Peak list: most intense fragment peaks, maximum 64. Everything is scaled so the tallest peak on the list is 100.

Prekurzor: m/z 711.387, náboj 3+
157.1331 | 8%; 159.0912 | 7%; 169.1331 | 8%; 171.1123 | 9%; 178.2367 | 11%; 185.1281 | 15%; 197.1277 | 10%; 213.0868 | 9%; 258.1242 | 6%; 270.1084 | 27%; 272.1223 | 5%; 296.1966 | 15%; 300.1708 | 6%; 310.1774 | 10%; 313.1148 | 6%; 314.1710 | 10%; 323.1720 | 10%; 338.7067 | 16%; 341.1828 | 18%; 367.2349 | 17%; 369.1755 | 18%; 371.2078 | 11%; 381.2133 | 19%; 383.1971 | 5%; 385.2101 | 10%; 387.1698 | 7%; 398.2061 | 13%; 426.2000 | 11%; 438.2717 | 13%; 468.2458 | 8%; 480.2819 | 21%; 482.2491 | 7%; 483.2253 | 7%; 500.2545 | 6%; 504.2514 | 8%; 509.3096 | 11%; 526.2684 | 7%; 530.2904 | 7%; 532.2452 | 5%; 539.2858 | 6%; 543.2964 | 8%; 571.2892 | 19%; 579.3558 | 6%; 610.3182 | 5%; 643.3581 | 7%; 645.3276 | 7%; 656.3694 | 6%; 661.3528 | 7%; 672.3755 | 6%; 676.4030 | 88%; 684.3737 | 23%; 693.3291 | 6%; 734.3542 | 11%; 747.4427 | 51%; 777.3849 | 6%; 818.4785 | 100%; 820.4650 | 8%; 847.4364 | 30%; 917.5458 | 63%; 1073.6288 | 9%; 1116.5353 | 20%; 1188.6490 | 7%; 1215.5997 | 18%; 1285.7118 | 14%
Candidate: LAEAWLYPDGVVAAPVVAYK (99%)
Intensity explained: 79%; Cleavages seen: 17 of 19; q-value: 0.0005; Neutral mass: 2131.139 Da
Fragment assignments:
818.4785,y8
676.4030,y6
917.5458,y9
747.4427,y7
847.4364,b7
270.1084,PDG internal
684.3737,b6
480.2819,y4
1116.5353,b10
381.2133,y3
571.2892,b5
369.1755,PDGV internal
1215.5997,b11
367.2349,APVV internal
338.7067,y6(2+)
296.1966,PVV internal
185.1281,b2
1285.7118,y13
371.2078,AWL internal
385.2101,b4
314.1710,b3
197.1277,PV internal
310.1774,y2
171.1123,VA internal
1073.6288,y11
213.0868,PD internal
543.2964,a5
468.2458,PDGVV internal
157.1331,a2
169.1331,PV-28 internal
387.1698,EAW internal
1188.6490,y12
159.0912,Imm-W
643.3581,y13(2+)
258.1242,AW internal
500.2545,EAWL internal
579.3558,y5
300.1708,WL internal
539.2858,PDGVVA internal
272.1223,AEA internal

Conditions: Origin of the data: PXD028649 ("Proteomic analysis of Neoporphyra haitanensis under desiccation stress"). In terms of species, the sample is from Pyropia haitanensis. Sample details: material: thalli; treatment: desiccation to 5% relative water content. Digestion was done with trypsin. Instrument used: Orbitrap Fusion Lumos. Fragmentation used: HCD.